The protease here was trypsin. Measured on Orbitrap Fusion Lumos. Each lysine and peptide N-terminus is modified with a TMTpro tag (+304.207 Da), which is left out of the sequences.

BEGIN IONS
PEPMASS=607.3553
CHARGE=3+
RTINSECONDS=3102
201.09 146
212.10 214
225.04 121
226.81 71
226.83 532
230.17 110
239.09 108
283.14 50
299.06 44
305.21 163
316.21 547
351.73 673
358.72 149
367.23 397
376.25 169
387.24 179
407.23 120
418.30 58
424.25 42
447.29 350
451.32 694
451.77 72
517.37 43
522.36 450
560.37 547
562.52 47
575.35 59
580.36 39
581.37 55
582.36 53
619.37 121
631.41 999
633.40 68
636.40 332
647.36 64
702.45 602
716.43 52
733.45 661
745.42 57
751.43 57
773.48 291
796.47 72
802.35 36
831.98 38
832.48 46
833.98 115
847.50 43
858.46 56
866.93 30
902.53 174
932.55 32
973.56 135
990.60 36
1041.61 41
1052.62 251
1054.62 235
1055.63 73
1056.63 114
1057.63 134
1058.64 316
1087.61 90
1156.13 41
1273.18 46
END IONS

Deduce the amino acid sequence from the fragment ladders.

Taking the precursor at m/z 607.3553 with its charge of 3+, we get a neutral mass of 1819.044 Da.

y ladder (C-terminus first), start = water + proton (19.018):
y1 451.32: +432.30 = K(+304.21)
y2 522.36: +71.04 = A
y3 636.40: +114.04 = N
y4 733.45: +97.05 = P
From the final y ion to the whole peptide (MH+): 1086.60 = an unassigned stretch

b series, N-terminal residue first, counted from a proton (1.007):
b1 376.25: +375.24 = A with the terminal +304.21
b2 447.29: +71.04 = A
b3 560.37: +113.08 = L/I
b4 631.41: +71.04 = A
b5 702.45: +71.04 = A
b6 773.48: +71.03 = A
b7 902.53: +129.05 = a gap consistent with E
b8 973.56: +71.03 = A
b9 1087.61: +114.05 = N

These singly charged ions give only part of the sequence: AALAAA{129.05}ANPNAK. L stands for leucine or isoleucine, which have the same mass.

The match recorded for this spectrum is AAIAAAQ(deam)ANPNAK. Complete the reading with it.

129.05 Da is Q(deam), whose residues add up to 129.043.
Peptide mass: 1819.045 Da (calculated).

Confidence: 0.99
Assigned peaks: 201.09 (AQ(deam) internal) | 212.10 (NP internal) | 283.14 (ANP internal) | 305.21 (cleaved tag) | 358.72 (y4-NH3²⁺) | 367.23 (y4²⁺) | 376.25 (b1) | 424.25 (y5²⁺) | 447.29 (b2) | 451.32 (y1) | 522.36 (y2) | 560.37 (b3) | 619.37 (y3-NH3) | 631.41 (b4) | 636.40 (y3) | 702.45 (b5) | 733.45 (y4) | 773.48 (b6) | 902.53 (b7) | 973.56 (b8) | 1087.61 (b9)